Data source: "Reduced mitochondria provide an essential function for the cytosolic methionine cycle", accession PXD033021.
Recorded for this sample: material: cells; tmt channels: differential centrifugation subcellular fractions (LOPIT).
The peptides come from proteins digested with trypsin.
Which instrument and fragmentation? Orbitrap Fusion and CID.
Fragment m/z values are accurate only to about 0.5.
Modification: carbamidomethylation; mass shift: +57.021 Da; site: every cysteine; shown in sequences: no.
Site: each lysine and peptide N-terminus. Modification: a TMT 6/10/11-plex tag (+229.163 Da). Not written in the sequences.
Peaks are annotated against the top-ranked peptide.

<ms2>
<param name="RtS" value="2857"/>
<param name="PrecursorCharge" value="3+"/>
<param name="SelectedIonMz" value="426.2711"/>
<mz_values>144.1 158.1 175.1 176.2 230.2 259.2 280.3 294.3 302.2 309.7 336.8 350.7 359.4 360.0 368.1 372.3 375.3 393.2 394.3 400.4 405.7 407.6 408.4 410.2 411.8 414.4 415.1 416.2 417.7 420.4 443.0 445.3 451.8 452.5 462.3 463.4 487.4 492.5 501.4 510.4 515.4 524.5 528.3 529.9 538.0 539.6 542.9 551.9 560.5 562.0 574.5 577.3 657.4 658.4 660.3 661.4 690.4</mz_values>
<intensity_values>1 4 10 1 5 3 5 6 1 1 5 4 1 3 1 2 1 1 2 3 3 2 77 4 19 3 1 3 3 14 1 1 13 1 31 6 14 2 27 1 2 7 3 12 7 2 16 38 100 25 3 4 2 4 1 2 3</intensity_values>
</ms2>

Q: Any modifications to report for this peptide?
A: No, none to report.

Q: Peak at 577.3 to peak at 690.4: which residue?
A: A difference of 113.1 is observed; it matches leucine or isoleucine (L/I), residue mass 113.1.

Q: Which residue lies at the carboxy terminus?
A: Arginine (R).

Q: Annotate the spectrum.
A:
m/z 408.4: b3++
m/z 551.9: b6++
m/z 462.3: y4+
m/z 501.4: b5++
m/z 542.9: b6-H2O++
m/z 420.4: precursor-H2O+++
m/z 451.8: b4++
m/z 175.1: y1+
m/z 463.4: y4+ isotope
m/z 158.1: y1-NH3+
m/z 577.3: y5+
m/z 690.4: y6+

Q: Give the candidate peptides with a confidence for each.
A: {"KIDSVTR": 0.99}

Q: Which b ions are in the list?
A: b3, b4, b5 and b6.